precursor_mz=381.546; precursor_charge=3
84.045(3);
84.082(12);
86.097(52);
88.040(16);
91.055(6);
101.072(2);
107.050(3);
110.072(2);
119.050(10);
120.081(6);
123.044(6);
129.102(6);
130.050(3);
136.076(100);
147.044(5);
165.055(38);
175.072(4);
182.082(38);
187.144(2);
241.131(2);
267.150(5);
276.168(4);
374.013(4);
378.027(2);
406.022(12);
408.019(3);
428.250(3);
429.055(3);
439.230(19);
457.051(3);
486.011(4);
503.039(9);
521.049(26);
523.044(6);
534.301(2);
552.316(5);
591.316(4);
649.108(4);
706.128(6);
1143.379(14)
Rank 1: KIADYLTRY, probability 0.99
Modified residues: none | Intensity explained: 55% | Bonds covered: 4 of 8 | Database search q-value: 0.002 | Source protein: Protein CIP2A (CIP2A, Q8TCG1) | Location: 266-274 | Species: Homo sapiens | Measured neutral mass: 1141.616 Da
Marked peaks: 136.076: immonium Y, 86.097: immonium L/I, 182.082: y1, 439.230: y3, 88.040: immonium D, 84.082: immonium K-NH3, 552.316: y4, 591.316: b5, 428.250: b4, 534.301: y4-H2O

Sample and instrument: The sample material stems from Homo sapiens. Sample details: extract: MHC class I immunoprecipitated peptides. No enzymatic digestion preceded the measurement of these peptides. Tandem mass spectra were obtained on orbitrap.